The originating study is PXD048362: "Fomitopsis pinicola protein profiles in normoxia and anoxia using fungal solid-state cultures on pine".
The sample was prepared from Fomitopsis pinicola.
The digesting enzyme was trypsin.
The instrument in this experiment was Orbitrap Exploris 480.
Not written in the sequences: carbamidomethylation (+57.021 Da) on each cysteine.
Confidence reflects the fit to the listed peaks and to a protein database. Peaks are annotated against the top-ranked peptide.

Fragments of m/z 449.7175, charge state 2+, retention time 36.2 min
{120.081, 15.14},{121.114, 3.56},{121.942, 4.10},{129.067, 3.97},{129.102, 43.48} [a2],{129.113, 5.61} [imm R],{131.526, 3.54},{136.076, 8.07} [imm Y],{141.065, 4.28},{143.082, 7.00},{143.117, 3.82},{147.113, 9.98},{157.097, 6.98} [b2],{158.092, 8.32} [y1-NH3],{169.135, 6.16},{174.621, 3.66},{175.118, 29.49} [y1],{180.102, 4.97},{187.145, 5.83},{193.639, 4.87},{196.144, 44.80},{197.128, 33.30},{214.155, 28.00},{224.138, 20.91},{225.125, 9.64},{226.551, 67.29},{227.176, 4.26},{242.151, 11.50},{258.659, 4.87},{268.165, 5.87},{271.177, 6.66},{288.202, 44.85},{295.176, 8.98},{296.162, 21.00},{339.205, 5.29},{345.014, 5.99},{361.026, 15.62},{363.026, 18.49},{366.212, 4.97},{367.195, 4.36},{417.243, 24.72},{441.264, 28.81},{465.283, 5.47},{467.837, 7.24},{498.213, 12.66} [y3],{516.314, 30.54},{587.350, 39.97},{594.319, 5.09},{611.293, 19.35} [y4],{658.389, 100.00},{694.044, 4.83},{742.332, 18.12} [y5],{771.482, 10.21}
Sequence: GVMLCYR [90%]
Monoisotopic mass: 897.4201 Da | Intensity explained: 18% | Cleavages seen: 4 of 6 | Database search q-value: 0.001 | Precursor neutral mass: 897.420 Da | Residues whose order the peaks leave open: G1-V2, C5-Y6